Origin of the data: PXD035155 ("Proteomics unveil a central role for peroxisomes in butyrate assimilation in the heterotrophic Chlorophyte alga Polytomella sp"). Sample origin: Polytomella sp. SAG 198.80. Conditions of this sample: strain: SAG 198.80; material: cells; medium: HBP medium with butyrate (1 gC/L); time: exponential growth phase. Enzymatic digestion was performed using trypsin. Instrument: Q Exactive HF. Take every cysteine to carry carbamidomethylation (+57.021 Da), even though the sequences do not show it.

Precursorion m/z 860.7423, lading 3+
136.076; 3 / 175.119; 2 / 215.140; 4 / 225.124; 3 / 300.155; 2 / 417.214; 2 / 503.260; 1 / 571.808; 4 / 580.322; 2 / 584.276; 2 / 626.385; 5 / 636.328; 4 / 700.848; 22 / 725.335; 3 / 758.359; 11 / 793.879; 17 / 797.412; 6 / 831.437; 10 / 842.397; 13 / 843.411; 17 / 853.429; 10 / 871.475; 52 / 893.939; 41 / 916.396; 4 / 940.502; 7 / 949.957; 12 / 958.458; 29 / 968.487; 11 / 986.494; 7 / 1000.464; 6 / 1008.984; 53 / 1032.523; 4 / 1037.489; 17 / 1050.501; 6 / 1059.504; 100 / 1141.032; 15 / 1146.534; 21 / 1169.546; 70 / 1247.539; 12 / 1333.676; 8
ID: ELGYTTETVADEERN[Deamidated]AGLGNGGLGR
ID confidence: probable
Close rivals: ELGYTTETVADEERNAGLGN[Deamidated]GGLGR (unlikely)
Localization is not certain.
Modifications: deamidation on N15 | Formula: C106H170N32O43 | Precursor mass error: -1.9 ppm | Intensity explained: 78% | Protein match: Alpha-1,4 glucan phosphorylase (PPAR00522_LOCUS10682, A0A7S0V133) | Location: 148-172 | Order not fixed by the main ion series: E1-L2, A16-G24
Peak assignments (best match):
136.076; 3 "imm Y" / 175.119; 2 "y1" / 215.140; 4 "a2" / 225.124; 3 "b2-H2O" / 300.155; 2 "b3" / 417.214; 2 "none" / 503.260; 1 "none" / 571.808; 4 "y12++" / 580.322; 2 "none" / 584.276; 2 "none" / 626.385; 5 "none" / 636.328; 4 "y13++" / 700.848; 22 "y14++" / 725.335; 3 "none" / 758.359; 11 "y15++" / 793.879; 17 "y16++" / 797.412; 6 "none" / 831.437; 10 "none" / 842.397; 13 "none" / 843.411; 17 "y17++" / 853.429; 10 "none" / 871.475; 52 "y10" / 893.939; 41 "y18++" / 916.396; 4 "none" / 940.502; 7 "none" / 949.957; 12 "y19-NH3++" / 958.458; 29 "y19++" / 968.487; 11 "none" / 986.494; 7 "y11" / 1000.464; 6 "y20-NH3++" / 1008.984; 53 "y20++" / 1032.523; 4 "none" / 1037.489; 17 "none" / 1050.501; 6 "y21-H2O++" / 1059.504; 100 "y21++" / 1141.032; 15 "y22++" / 1146.534; 21 "none" / 1169.546; 70 "y23++" / 1247.539; 12 "none" / 1333.676; 8 "none"